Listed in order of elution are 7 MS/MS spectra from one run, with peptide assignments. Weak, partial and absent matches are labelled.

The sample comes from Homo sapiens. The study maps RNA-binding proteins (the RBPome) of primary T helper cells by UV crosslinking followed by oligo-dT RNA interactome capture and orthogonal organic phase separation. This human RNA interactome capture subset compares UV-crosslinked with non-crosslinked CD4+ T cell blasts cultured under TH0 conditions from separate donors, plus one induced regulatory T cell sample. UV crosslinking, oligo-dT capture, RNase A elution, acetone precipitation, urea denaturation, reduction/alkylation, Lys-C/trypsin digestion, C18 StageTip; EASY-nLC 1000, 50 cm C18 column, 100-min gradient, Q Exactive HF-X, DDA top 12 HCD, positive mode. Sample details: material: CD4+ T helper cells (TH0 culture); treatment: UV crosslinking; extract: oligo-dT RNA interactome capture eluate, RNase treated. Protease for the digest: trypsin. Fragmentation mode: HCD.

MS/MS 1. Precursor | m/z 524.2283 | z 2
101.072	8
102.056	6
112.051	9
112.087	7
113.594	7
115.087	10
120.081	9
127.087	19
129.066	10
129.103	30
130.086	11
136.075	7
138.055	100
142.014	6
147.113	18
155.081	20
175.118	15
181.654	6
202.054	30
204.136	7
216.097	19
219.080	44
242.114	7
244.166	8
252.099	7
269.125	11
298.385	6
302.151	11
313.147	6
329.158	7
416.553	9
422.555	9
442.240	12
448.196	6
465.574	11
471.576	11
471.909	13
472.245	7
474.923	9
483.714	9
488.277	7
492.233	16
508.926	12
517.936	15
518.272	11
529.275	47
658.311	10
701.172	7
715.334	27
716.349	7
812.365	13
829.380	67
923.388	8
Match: AM(ox)NGESLD(-h2o)GR
Confidence in the match: 0.85
Not ruled out: something else (confidence 0.15)
Modified residues: oxidation on M2 and dehydration on D8
Backbone bonds with an ion: 7 of 9
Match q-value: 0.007
Protein: RNA-binding protein 3 (RBM3, P98179)
Labelled peaks:
829.380 → y8
529.275 → y5
219.080 → b2
715.334 → y7
155.081 → b2-CH4SO
492.233 → prec-CH4SO^2
175.118 → y1
812.365 → y8-NH3
442.240 → y4
269.125 → b3-CH4SO
658.311 → y6
329.158 → y3
112.087 → Imm-R-NH3
102.056 → Imm-E

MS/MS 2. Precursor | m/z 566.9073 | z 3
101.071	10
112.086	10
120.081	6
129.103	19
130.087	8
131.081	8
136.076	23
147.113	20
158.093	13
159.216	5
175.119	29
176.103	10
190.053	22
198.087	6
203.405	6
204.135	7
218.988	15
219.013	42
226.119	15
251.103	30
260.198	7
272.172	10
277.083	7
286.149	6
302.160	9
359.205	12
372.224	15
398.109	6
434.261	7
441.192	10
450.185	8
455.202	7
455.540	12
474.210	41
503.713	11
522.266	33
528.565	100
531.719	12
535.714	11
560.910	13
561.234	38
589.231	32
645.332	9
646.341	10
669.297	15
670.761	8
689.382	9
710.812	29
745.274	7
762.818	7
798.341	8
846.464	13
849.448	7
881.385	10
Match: DYGH(cam)SSSRDDYPSR
Confidence in the match: 0.25
Not ruled out: DYGHSSSRD(cam)DYPSR (confidence 0.05); something else (confidence 0.70)
Labelled peaks (first sequence):
528.565 → y13^3
474.210 → b8^2
561.234 → prec-NH3^3
522.266 → y4
589.231 → b10^2
251.103 → a2
710.812 → y12^2
175.119 → y1
136.076 → Imm-Y
560.910 → prec-H2O^3
158.093 → y1-NH3
531.719 → b9^2
359.205 → y3
455.540 → y11^3+i
112.086 → Imm-R-NH3
670.761 → b11^2
455.202 → y11^3
762.818 → b13^2

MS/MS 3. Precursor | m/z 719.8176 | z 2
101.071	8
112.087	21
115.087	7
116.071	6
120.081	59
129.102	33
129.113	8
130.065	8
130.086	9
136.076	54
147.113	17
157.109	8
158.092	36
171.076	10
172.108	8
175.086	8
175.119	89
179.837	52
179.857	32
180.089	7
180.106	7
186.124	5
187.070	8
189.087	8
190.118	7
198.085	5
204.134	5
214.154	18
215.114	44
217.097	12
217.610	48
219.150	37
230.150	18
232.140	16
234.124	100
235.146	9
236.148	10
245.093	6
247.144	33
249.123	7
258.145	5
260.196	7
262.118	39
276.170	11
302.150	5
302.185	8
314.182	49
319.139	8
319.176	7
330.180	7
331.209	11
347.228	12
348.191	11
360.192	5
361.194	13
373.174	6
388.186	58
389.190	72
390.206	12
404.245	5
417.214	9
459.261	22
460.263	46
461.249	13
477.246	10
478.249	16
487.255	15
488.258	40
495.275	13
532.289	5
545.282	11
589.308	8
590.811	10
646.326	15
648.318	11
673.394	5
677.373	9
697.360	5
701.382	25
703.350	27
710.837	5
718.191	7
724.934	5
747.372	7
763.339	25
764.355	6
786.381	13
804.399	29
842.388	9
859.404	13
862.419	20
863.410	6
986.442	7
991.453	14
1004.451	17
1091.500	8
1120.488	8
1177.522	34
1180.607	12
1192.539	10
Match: NFGEEVDDE(cam)SLK
Confidence in the match: 0.40
Not ruled out: NFGEEVDD(cam)ESLK (confidence 0.35); something else (confidence 0.25)
Labelled peaks (first sequence):
234.124 → a2
120.081 → Imm-F
262.118 → b2
1177.522 → y10
129.102 → y1-H2O
763.339 → y6
862.419 → y7
147.113 → y1
991.453 → y8
347.228 → y3
648.318 → y5
130.086 → y1-NH3
319.139 → b3
1120.488 → y9
260.196 → y2
373.174 → y6-H2O^2
245.093 → b2-NH3

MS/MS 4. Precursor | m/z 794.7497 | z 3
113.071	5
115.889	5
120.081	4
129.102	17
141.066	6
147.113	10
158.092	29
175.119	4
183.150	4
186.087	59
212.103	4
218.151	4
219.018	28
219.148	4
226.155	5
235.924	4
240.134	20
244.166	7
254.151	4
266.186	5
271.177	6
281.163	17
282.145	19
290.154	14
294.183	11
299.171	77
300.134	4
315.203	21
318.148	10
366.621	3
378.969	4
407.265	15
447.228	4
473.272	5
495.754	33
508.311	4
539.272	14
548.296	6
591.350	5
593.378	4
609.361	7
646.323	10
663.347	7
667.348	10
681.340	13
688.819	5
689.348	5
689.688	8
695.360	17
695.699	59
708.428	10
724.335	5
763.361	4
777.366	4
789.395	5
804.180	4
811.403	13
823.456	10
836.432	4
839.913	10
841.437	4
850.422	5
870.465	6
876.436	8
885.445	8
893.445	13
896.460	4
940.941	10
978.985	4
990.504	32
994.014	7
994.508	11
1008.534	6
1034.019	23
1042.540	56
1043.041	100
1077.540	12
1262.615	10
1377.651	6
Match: NALPPVLTTVNGQSPPEH(cam)SAPAK
Confidence in the match: 0.85
Not ruled out: something else (confidence 0.15)
Modified residues: carbamidomethylation on H18
Backbone bonds with an ion: 12 of 22
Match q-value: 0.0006
Protein: La-related protein 1 (LARP1, Q6PKG0)
Labelled peaks:
1043.041 → y20^2+i
299.171 → b3
186.087 → b2
1042.540 → y20^2
495.754 → y9^2
990.504 → y9
158.092 → a2
1034.019 → y20-NH3^2
315.203 → y3
240.134 → APA internal
282.145 → b3-NH3
281.163 → b3-H2O
129.102 → y1-H2O
695.360 → y20^3
407.265 → LPPV internal
539.272 → y10^2
893.445 → y8
1077.540 → y10
294.183 → PPV internal
994.508 → y19^2+i
1262.615 → y12
147.113 → y1
667.348 → y6
876.436 → y8-NH3
994.014 → y19^2
609.361 → PPVLTT internal
271.177 → a3
473.272 → y5
508.311 → PPVLT internal
218.151 → y2
447.228 → y8^2

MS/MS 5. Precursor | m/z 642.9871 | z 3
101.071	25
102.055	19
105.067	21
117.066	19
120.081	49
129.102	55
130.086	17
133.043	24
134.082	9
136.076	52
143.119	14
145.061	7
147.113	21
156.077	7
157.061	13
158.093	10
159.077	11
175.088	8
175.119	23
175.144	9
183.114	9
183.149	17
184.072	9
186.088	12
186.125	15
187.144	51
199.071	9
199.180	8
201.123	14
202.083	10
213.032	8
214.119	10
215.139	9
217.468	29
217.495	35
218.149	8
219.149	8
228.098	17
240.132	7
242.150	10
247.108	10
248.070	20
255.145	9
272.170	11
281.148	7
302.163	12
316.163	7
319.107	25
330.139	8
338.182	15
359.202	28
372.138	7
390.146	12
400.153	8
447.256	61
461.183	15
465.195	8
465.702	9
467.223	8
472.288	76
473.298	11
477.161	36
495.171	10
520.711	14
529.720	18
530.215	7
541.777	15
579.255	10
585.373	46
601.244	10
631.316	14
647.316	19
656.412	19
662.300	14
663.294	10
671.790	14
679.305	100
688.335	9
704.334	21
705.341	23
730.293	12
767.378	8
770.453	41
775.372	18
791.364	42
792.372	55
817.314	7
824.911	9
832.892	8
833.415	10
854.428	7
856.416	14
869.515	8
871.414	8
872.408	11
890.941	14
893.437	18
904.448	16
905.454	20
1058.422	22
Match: (cam)-SGQGFHGNSEVNAILSPR
Confidence in the match: 0.85
Not ruled out: something else (confidence 0.15)
Modified residues: carbamidomethylation on the N-terminus
Backbone bonds with an ion: 12 of 17
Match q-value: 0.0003
Protein: Pumilio homolog 2 (PUM2, Q8TB72)
Labelled peaks:
472.288 → y4
120.081 → Imm-F
585.373 → y5
770.453 → y7
359.202 → y3
101.071 → Imm-Q
175.119 → y1
1058.422 → b10
117.066 → a1
656.412 → y6
102.055 → Imm-E
529.720 → b10^2
671.790 → b13^2
520.711 → b10-H2O^2
272.170 → y2
202.083 → b2
579.255 → b11^2
158.093 → y1-NH3
255.145 → y2-NH3
184.072 → b2-H2O
869.515 → y8
330.139 → b3
465.195 → b9^2
145.061 → b1
854.428 → y16-H2O^2

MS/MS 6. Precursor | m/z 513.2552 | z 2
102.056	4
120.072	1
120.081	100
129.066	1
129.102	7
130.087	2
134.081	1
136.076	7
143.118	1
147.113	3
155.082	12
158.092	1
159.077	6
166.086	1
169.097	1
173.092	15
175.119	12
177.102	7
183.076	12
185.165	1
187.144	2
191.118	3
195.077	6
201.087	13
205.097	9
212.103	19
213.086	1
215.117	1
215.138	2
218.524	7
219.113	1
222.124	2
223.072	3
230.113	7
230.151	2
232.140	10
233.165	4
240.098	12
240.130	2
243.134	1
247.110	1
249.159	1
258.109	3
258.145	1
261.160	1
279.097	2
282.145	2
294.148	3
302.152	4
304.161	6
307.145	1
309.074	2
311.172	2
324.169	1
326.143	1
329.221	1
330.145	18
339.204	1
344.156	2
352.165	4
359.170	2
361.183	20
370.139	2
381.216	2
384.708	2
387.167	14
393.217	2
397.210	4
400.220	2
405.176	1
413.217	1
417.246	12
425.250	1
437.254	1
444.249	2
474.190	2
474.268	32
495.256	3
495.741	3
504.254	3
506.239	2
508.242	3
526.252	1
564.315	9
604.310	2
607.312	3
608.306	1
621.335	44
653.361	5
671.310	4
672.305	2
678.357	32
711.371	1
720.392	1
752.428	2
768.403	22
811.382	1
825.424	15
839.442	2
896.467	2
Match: EAFGFIE(cam)R
Confidence in the match: 0.60
Not ruled out: E(cam)AFGFIER (confidence 0.10); something else (confidence 0.30)
Labelled peaks (first sequence):
120.081 → Imm-F
621.335 → y4
678.357 → y5
474.268 → y3
361.183 → y2
330.145 → b3-H2O
173.092 → a2
825.424 → y6
387.167 → b4-H2O
201.087 → b2
175.119 → y1
183.076 → b2-H2O
205.097 → FG internal
177.102 → FG-CO internal
352.165 → FGF internal
233.165 → FI-CO internal
102.056 → a1
504.254 → prec-H2O^2
191.118 → AF-CO internal
344.156 → y2-NH3
311.172 → y4^2
604.310 → y4-NH3
896.467 → y7
405.176 → b4
158.092 → y1-NH3
219.113 → AF internal
261.160 → FI internal
413.217 → y6^2

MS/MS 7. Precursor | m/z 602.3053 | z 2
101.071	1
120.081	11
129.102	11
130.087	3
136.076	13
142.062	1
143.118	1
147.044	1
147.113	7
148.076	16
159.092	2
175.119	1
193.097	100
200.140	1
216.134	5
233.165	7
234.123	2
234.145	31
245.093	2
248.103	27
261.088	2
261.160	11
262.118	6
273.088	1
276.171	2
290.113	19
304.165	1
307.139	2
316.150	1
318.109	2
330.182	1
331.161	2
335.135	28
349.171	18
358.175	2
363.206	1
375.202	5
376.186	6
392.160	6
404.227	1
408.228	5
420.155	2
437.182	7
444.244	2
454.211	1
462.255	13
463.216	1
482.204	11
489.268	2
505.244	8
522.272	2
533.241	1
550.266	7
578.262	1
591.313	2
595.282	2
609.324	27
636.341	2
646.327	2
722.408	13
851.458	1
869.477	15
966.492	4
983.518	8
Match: (cam)-YNFLFLDSK
Confidence in the match: 0.80
Not ruled out: something else (confidence 0.20)
Labelled peaks:
193.097 → a1
234.145 → y2
335.135 → b2
609.324 → y5
349.171 → y3
869.477 → y7
136.076 → Imm-Y
462.255 → y4
722.408 → y6
129.102 → y1-H2O
261.160 → FL internal
482.204 → b3
120.081 → Imm-F
983.518 → y8
147.113 → y1
233.165 → FL-CO internal
262.118 → NF internal
376.186 → FLD internal
216.134 → y2-H2O
375.202 → NFL internal
408.228 → FLF internal
966.492 → y8-NH3
130.087 → y1-NH3
331.161 → y3-H2O
234.123 → NF-CO internal
307.139 → a2
444.244 → y4-H2O
489.268 → LFLD internal
591.313 → y5-H2O
595.282 → b4
318.109 → b2-NH3
522.272 → NFLF internal
851.458 → y7-H2O
463.216 → FLDS internal
578.262 → b4-NH3
316.150 → LDS internal
454.211 → a3